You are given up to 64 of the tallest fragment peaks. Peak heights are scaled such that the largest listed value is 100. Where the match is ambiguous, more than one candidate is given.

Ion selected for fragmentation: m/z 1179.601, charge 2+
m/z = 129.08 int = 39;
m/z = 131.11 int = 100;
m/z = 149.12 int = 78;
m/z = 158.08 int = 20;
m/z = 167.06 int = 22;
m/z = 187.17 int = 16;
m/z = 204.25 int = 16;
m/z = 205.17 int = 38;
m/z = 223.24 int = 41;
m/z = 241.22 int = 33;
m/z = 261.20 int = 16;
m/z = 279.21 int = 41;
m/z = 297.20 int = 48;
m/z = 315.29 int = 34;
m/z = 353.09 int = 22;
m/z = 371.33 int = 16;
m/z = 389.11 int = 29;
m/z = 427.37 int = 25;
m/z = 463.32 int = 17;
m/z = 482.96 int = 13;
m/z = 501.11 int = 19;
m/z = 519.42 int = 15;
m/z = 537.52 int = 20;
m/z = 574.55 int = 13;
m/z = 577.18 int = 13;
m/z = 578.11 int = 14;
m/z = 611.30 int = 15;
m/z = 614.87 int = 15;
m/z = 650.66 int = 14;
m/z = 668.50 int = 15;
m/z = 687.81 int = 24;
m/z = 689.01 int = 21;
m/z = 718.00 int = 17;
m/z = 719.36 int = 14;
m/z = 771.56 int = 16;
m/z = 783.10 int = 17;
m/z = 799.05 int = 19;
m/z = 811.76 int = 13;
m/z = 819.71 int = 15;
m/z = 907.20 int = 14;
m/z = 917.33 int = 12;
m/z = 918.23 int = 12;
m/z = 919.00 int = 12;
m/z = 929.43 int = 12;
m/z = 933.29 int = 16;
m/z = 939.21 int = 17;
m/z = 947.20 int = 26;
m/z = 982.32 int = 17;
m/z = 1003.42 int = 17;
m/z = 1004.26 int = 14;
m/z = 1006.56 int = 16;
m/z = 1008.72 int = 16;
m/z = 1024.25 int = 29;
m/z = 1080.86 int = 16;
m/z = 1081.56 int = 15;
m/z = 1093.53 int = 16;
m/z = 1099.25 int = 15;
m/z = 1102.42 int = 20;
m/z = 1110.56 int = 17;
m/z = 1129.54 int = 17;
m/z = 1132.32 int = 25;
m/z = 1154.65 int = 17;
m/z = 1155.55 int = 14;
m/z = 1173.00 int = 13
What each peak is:
m/z 129.08: y1-H2O
m/z 389.11: b4
m/z 1132.32: b12
m/z 427.37: y5-H2O
m/z 204.25: y2
m/z 933.29: b10
m/z 261.20: y3
m/z 187.17: b2
Peptide matches: {"GEMAATPAGFAQLTHLLM[Oxidation]GLAGGK": 0.65, "LQEAEEAAETAQARAASLEKNK": 0.05}
Neutral mass: 2357.187 Da

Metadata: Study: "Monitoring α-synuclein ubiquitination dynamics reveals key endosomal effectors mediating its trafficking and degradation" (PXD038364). The sample material stems from Homo sapiens. The study asks how newly ubiquitinated alpha-synuclein is trafficked and degraded, using a fluorescence complementation assay in living cells. Alpha-synuclein immunoprecipitates from HEK293 cells co-expressing alpha-synuclein with wild-type or conjugation-deficient (deltaGG) ubiquitin were analysed by label-free LC-MS/MS to find interacting proteins and ubiquitin chain types. Sample details: method: HCD, ion trap MS2, MaxQuant peak list partition of pooled runs; content: spectra pooled from all runs. Digestion was done with trypsin. Fragment m/z values are accurate only to about 0.5.